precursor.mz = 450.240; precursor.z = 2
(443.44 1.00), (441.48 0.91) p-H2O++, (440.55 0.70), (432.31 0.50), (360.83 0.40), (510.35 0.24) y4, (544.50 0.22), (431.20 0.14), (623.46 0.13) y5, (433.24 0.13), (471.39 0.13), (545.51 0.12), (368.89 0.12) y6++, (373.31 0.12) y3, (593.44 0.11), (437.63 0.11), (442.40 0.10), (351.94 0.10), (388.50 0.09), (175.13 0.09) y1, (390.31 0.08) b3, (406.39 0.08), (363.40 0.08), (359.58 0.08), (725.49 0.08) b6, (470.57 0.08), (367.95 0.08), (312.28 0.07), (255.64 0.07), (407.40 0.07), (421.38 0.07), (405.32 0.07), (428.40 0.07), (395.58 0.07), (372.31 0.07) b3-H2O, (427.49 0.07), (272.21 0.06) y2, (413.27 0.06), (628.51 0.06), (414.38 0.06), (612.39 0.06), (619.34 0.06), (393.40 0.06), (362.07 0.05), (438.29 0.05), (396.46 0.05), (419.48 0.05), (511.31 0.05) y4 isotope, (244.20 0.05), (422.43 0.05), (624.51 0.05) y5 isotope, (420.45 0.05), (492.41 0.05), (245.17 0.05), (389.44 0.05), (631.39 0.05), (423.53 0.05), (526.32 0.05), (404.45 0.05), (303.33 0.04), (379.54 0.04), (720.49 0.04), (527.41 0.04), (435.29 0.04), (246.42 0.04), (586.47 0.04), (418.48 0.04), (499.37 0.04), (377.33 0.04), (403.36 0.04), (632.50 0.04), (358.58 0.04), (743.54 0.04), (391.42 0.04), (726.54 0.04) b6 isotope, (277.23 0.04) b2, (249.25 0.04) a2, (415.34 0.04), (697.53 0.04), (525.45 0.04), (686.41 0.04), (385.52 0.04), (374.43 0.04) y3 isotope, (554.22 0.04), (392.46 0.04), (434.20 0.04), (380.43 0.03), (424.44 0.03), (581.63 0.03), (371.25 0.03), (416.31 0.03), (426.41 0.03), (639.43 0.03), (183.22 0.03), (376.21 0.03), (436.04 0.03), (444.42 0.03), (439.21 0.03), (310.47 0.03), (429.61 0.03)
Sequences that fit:
1. YP(+15.99)IHTPR (possible)
Neutral mass: 898.465 Da

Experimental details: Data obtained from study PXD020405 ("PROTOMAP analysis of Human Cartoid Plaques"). The sample was taken from Homo sapiens. Recorded for this sample: material: carotid atherosclerotic plaque tissue; clinical group: carotid atherosclerosis; method: SDS-PAGE in-gel tryptic digest, label-free LC-MS/MS; fraction: gel band 1. Protease: trypsin. The experiment used CID for fragmentation. Fragment tolerance: 0.5 m/z.